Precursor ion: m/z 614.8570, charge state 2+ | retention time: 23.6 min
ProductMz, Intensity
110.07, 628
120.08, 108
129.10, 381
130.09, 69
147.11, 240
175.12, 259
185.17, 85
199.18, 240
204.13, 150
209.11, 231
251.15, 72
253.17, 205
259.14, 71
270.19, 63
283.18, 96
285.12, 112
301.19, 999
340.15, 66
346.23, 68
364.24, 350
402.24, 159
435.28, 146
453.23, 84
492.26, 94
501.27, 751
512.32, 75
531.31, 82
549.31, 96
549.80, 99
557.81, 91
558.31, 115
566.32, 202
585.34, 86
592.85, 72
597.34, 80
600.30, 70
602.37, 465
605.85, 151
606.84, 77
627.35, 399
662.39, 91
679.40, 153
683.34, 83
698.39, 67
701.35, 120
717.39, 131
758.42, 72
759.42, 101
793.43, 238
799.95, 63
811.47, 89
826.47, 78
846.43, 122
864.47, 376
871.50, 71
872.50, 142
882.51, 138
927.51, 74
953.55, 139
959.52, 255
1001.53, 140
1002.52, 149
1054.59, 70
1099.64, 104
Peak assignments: {"y1": 175.12, "y6": 602.37, "y7": 717.39, "y8": 846.43, "y9": 959.52, "y10²⁺": 558.31, "b2": 270.19, "b4": 512.32, "b5": 627.35, "b6": 698.39, "b7": 811.47, "b8": 882.51, "b9": 953.55, "b10": 1054.59, "y2-NH3": 259.14, "y6-NH3": 585.34, "y10-H2O²⁺": 549.31, "y10-NH3²⁺": 549.80, "b2-NH3": 253.17, "precursor-H2O²⁺": 605.85}
Best hit: LRIEDALAATR (firm)
Calculated monoisotopic mass: 1227.6935 Da
Matched intensity: 28%
Cleavages seen: 10 of 10
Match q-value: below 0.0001
Protein: Chaperonin GroEL (groEL, A0A8S0XW11)
Position in protein: 392-402
Protein's organism: Acididesulfobacillus acetoxydans
Neutral mass: 1227.699 Da
Order taken from the database: none
Apparently also in the isolation window: LLHAMIFTPGK, charge 2, m/z 614.35; its peaks: y1 147.11, y2 204.13, y3 301.19, b3 364.24, y4 402.24, b4 435.28, b5 566.32, y6 662.39, b6 679.40, y7 793.43, b7 826.47, y8 864.47, b8 927.51, y9 1001.53

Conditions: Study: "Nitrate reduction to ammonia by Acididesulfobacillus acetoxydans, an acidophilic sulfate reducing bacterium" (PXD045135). Sample from Acididesulfobacillus acetoxydans. The sample was digested using trypsin. The instrument in this experiment was Orbitrap Exploris 480; ions were fragmented by HCD.